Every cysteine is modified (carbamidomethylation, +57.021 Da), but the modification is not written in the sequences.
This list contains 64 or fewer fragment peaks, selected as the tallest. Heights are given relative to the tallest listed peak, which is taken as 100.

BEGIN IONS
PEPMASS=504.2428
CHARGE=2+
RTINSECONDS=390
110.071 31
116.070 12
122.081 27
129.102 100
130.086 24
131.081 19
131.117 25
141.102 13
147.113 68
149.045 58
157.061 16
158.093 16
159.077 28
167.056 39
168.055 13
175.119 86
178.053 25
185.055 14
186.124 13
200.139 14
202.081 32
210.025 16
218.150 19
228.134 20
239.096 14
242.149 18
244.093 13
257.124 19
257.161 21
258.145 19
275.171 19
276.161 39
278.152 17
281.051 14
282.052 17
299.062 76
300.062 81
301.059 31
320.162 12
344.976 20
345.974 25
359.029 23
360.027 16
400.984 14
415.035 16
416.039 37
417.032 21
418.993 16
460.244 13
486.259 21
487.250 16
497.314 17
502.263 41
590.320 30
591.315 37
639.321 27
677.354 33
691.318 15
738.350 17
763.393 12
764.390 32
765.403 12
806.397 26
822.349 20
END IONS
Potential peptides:
* SNESGSGITR | 80%
* SNTDKWEK | 20%
Labelled peaks under the best match: 175.119 is y(1), 276.161 is y(2), 590.320 is y(6), 677.354 is y(7), 806.397 is y(8), 202.081 is b(2), 158.093 is y(1)-NH3, 185.055 is b(2)-NH3

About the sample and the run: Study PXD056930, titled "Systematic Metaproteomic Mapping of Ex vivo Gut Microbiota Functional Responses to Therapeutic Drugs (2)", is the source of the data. The proteins underwent trypsin digestion. For these measurements the instrument was Orbitrap Exploris 480 and fragmentation was done by HCD.